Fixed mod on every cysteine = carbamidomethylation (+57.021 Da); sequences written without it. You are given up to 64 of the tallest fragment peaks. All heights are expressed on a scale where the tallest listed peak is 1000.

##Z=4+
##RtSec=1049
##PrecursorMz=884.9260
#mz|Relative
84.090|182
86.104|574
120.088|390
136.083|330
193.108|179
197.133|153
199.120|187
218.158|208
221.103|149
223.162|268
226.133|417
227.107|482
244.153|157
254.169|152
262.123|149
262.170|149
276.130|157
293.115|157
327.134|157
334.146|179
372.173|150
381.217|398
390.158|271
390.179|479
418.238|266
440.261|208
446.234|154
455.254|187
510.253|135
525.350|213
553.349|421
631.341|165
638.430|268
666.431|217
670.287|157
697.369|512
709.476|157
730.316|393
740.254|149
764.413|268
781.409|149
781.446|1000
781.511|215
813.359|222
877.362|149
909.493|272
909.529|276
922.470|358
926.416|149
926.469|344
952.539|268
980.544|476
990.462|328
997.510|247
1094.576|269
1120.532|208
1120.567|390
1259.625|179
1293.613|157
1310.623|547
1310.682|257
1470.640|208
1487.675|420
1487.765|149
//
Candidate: RPSVLLDAGANTDCKPEYLIDFALM[Oxidation]GYEYAK (90%)
Mods: oxidation on M25
Calculated mass: 3535.7003 Da
Precursor error: -7.2 ppm
Bonds covered: 12 of 30
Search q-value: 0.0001
Protein: Phosphate acyltransferase (plsX, O24993)
Organism: Helicobacter pylori
Stretches of unproven order: R1-V4, A8-G9, T12-D13, C14-A23, M25-Y27, Y29-K31
Peak annotations: 381.217 -> y3+ | 418.238 -> b8-NH3++ | 440.261 -> b4+ | 455.254 -> b9++ | 510.253 -> y4+ | 525.350 -> a5+ | 553.349 -> b5+ | 638.430 -> a6+ | 666.431 -> b6+ | 781.446 -> b7+ | 877.362 -> y7+ | 909.529 -> b9+ | 980.544 -> b10+ | 990.462 -> y8+ | 1094.576 -> b11+ | 1310.682 -> b13+

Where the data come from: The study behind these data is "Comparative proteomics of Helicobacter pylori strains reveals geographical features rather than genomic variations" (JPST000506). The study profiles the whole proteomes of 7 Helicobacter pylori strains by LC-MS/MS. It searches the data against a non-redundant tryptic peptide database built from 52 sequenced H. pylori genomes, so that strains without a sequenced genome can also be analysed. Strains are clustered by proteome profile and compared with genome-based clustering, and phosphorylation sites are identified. Experimental condition: organism: Helicobacter pylori. The protease used was trypsin.